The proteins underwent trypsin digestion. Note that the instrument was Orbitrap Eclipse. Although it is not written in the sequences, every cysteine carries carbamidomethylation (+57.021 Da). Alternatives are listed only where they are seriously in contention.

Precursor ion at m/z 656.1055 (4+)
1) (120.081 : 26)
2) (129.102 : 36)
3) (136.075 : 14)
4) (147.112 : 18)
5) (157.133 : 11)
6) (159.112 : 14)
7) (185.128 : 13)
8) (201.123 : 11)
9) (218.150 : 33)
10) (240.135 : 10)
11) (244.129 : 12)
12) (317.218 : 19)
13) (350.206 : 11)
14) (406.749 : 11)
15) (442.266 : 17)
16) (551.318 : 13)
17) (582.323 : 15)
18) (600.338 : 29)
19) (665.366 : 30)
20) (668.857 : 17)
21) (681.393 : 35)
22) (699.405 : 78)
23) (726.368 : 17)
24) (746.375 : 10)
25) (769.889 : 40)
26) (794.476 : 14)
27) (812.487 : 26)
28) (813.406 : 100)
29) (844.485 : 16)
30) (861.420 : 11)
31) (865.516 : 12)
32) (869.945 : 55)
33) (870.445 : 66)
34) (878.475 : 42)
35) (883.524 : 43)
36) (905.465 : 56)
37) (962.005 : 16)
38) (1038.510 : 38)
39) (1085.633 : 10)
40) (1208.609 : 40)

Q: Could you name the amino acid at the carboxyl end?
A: Lysine, symbol K.

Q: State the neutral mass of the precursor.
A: Evaluating 4 × (m/z − 1.00728) gives 2620.393 Da.

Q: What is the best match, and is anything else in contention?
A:
* EKGTLAVLALSSDKGLCGGVNSFVAK | 0.99

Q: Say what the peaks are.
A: 120.081 [immonium F]; 129.102 [y1-H2O]; 147.112 [y1]; 157.133 [LA-CO internal]; 159.112 [y3^2]; 185.128 [LA internal]; 201.123 [y2-NH3]; 218.150 [y2]; 240.135 [b2-H2O]; 244.129 [DK internal]; 317.218 [y3]; 350.206 [b7^2]; 406.749 [b8^2]; 442.266 [b9^2]; 551.318 [y5]; 582.323 [b6-H2O]; 600.338 [b6]; 665.366 [y6]; 668.857 [y13^2]; 681.393 [b7-H2O]; 699.405 [b7]; 726.368 [y14^2]; 769.889 [y15^2]; 794.476 [b8-H2O]; 812.487 [b8]; 813.406 [y16^2]; 861.420 [y17-NH3^2]; 865.516 [b9-H2O]; 869.945 [y17^2]; 870.445 [y17^2 13C]; 878.475 [y9]; 883.524 [b9]; 905.465 [y18^2]; 962.005 [y19^2]; 1038.510 [y10]; 1208.609 [y12]

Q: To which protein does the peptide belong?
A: ATP synthase subunit gamma, mitochondrial (TGME49_231910, A0A125YUH1), residues 101 to 126.

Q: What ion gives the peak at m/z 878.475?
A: Assignment for m/z 878.475: y9, i.e. the last 9 residues (GGVNSFVAK), charge 1+.

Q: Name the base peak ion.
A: m/z 813.406 = y16^2; the last 16 residues (SSDKGLCGGVNSFVAK), charge 2+.